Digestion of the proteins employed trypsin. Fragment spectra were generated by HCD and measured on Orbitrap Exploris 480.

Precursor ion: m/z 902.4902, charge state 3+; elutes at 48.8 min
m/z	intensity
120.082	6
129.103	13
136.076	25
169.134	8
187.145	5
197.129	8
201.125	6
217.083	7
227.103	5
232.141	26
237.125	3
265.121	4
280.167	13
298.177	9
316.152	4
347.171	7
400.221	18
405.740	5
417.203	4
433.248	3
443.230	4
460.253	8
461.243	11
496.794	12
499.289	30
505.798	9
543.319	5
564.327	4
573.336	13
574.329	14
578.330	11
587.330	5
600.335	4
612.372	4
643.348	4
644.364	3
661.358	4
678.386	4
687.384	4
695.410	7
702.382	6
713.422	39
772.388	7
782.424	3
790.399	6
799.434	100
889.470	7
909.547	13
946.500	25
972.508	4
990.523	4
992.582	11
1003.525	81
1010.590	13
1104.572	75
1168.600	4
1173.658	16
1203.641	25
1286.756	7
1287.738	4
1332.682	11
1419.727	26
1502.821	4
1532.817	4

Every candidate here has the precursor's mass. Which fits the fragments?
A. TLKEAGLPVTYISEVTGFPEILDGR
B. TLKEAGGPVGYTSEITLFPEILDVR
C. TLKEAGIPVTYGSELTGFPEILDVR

(A)

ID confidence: very strong, 99%
Fragment assignments: imm F = 120.08, imm Y = 136.08, a2 = 187.15, b2-H2O = 197.13, internal VT = 201.13, internal SE = 217.08, internal PE = 227.10, y2 = 232.14, internal TY-CO = 237.13, internal TY = 265.12, internal PVT-H2O = 280.17, internal PVT = 298.18, internal SEV = 316.15, y3 = 347.17, y7^2+ = 400.22, b8^2+ = 405.74, y4-NH3 = 443.23, y4 = 460.25, internal PVTY = 461.24, b10-H2O^2+ = 496.79, b10^2+ = 505.80, b5 = 543.32, y5 = 573.34, internal PVTYI = 574.33, b11-H2O^2+ = 578.33, b11^2+ = 587.33, b6 = 600.34, internal PVTYIS = 661.36, b13-H2O^2+ = 678.39, b13^2+ = 687.38, b7-H2O = 695.41, y6 = 702.38, b7 = 713.42, y7 = 799.43, b9 = 909.55, y8 = 946.50, b10-H2O = 992.58, y9 = 1003.53, b10 = 1010.59, y10 = 1104.57, b11 = 1173.66, y11 = 1203.64, b12 = 1286.76, y12 = 1332.68, y13 = 1419.73, b14 = 1502.82, y14 = 1532.82